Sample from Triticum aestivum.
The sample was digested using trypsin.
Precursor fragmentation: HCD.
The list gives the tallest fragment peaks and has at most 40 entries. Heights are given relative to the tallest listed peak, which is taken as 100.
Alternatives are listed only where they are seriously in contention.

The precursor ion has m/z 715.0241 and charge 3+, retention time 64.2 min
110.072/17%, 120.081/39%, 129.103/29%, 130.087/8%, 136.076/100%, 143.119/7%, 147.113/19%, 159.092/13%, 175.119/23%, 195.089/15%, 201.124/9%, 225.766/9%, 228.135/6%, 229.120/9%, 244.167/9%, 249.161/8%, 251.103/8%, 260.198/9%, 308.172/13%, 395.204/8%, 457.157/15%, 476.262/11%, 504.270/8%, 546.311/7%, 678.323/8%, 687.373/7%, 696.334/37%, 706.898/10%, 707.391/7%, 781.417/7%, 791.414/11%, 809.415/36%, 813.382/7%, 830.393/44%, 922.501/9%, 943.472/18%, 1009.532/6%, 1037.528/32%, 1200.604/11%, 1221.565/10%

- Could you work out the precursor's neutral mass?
  2142.050 Da, calculated as (m/z − 1.00728) × 3.

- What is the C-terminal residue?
  K (lysine).

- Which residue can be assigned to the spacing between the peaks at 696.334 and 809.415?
  The peaks are 113.081 apart, matching leucine or isoleucine (L/I) with residue mass 113.084.

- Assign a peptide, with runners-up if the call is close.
  GHLSVSDLLDYINPDDELK - 0.99

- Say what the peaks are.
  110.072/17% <immonium H>, 120.081/39% <n/a>, 129.103/29% <y1-H2O>, 130.087/8% <y1-NH3>, 136.076/100% <immonium Y>, 143.119/7% <n/a>, 147.113/19% <y1>, 159.092/13% <n/a>, 175.119/23% <n/a>, 195.089/15% <b2>, 201.124/9% <int LS>, 225.766/9% <n/a>, 228.135/6% <int IN>, 229.120/9% <int DL>, 244.167/9% <n/a>, 249.161/8% <n/a>, 251.103/8% <n/a>, 260.198/9% <y2>, 308.172/13% <b3>, 395.204/8% <b4>, 457.157/15% <int PDDE>, 476.262/11% <b5-H2O>, 504.270/8% <y4>, 546.311/7% <n/a>, 678.323/8% <b7-H2O>, 687.373/7% <n/a>, 696.334/37% <b7>, 706.898/10% <n/a>, 707.391/7% <n/a>, 781.417/7% <a8>, 791.414/11% <b8-H2O>, 809.415/36% <b8>, 813.382/7% <n/a>, 830.393/44% <y7>, 922.501/9% <b9>, 943.472/18% <y8>, 1009.532/6% <a10>, 1037.528/32% <b10>, 1200.604/11% <b11>, 1221.565/10% <y10>